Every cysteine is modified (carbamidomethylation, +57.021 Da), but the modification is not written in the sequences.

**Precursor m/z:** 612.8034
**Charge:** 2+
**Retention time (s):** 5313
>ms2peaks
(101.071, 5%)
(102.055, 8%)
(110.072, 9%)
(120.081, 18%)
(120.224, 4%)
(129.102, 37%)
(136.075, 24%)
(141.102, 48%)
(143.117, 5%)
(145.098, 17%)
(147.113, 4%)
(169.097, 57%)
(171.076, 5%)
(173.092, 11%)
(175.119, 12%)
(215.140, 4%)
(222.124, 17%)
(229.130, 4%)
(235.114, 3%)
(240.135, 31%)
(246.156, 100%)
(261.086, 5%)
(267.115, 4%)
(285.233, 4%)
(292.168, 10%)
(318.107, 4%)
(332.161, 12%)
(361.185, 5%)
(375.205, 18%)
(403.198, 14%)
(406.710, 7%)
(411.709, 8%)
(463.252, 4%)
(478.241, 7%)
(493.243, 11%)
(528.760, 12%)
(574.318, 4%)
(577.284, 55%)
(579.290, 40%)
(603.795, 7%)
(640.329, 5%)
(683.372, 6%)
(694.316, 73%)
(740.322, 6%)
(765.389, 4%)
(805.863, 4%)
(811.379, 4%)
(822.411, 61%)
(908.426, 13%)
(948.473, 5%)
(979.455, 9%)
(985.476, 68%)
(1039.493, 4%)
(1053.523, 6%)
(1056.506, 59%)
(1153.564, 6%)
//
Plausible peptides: {"APAYKDFADAR": 0.99}
PTMs: none
Chemical formula: C55H81N15O17
Mass error: -1.0 ppm
Intensity explained: 80%
Protein match: ATP synthase subunit 4, mitochondrial (ATP4, P05626)
Species: Saccharomyces cerevisiae
Observed mass: 1223.592 Da
Specificity: one end was not made by the enzyme
Residues the ladder does not order: F7-A8
Labelled peaks: y1 (175.119) | y2 (246.156) | y3 (361.185) | y5 (579.290) | y6 (694.316) | y7 (822.411) | y7^2 (411.709) | y8 (985.476) | y8^2 (493.243) | y9 (1056.506) | y9^2 (528.760) | y10 (1153.564) | y10^2 (577.284) | b2 (169.097) | b3 (240.135) | b4 (403.198) | b9 (979.455) | y2-17 (229.130) | y9-17 (1039.493) | b3-18 (222.124) | a2 (141.102) | a4 (375.205) | parent-18^2 (603.795) | internal YK (292.168) | internal PAY (332.161) | imm F (120.081) | imm Y (136.075)

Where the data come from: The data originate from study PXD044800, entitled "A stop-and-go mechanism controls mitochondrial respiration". Taxon: Saccharomyces cerevisiae. The study asks how assembly of respiratory complex IV and ATP synthase (complex V) is coordinated in yeast mitochondria, identifying the protein Mra1 as a brake on complex IV assembly. Mitochondria from wild-type and knockout yeast were analysed by complexome profiling (blue-native gel slices) and by differential label-free proteomics of triplicate mitochondrial preparations. Recorded for this sample: material: mitochondria. Digestion: trypsin. Acquired on Orbitrap Exploris 480.